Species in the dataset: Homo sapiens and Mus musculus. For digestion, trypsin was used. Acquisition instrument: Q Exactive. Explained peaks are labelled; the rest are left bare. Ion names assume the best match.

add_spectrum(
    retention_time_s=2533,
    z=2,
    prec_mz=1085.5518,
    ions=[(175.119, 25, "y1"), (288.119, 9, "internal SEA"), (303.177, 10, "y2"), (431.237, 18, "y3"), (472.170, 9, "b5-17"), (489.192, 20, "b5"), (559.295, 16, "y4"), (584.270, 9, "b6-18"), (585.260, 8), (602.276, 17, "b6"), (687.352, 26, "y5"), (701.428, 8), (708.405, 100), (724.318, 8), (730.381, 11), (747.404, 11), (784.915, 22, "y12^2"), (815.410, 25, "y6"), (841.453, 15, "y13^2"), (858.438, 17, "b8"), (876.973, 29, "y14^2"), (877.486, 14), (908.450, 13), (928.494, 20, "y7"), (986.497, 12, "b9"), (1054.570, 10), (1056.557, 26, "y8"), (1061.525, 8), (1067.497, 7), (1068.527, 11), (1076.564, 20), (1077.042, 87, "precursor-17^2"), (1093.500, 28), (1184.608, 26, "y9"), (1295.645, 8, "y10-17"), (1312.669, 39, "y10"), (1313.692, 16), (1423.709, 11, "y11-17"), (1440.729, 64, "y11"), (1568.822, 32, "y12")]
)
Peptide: SNSEALKQQQQLQQQQQR
Est. probability: 99%
PTMs: none; Chemical formula: C87H148N32O33; Cleavages seen: 14 of 17; Neutral mass: 2169.089 Da; Residues whose order the peaks leave open: S1-E4